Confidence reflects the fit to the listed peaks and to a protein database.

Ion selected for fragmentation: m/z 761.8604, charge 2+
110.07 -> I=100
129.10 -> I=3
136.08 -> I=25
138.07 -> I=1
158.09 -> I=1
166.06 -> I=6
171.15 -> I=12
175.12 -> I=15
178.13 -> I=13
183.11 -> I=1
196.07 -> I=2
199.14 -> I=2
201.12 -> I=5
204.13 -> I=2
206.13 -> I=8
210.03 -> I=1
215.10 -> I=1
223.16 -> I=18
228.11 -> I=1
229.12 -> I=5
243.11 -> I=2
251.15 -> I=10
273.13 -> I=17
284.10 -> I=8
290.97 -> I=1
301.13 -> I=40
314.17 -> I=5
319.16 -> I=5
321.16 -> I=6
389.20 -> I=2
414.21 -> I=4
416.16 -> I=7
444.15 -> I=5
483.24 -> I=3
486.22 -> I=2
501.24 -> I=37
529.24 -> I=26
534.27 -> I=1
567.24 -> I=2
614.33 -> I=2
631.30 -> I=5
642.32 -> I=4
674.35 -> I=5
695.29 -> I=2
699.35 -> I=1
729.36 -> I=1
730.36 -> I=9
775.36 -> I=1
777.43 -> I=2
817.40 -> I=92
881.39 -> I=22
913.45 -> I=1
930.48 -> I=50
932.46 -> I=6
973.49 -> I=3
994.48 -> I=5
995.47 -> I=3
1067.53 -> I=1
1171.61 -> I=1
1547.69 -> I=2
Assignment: LDYHISVQNM[Oxidation]MR
Certainty: 0.55
Could also be: LDYHISVQNMM[Oxidation]R 0.40
Localization is not certain.
Observed mass: 1521.706 Da
What each peak is (top candidate): 110.07 imm. H, 136.08 imm. Y, 158.09 y1-17, 175.12 y1, 201.12 a2, 229.12 b2, 389.20 y3-64, 414.21 int YHI, 416.16 int DYH, 501.24 a4, 529.24 b4, 567.24 y4, 614.33 a5, 631.30 y5-64, 642.32 b5, 695.29 y5, 729.36 b6, 817.40 y7-64, 881.39 y7, 930.48 y8-64, 994.48 y8, 1067.53 y9-64

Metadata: The specimen is from Mus musculus. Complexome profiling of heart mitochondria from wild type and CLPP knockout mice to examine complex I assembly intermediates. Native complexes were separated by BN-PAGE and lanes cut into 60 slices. Conditions of this sample: material: heart mitochondria; extract: digitonin, BN-PAGE gel slices. Protein digestion was performed with trypsin. The instrument was Q Exactive. Where isotope peaks gave a fragment's charge, it was converted to its singly charged m/z.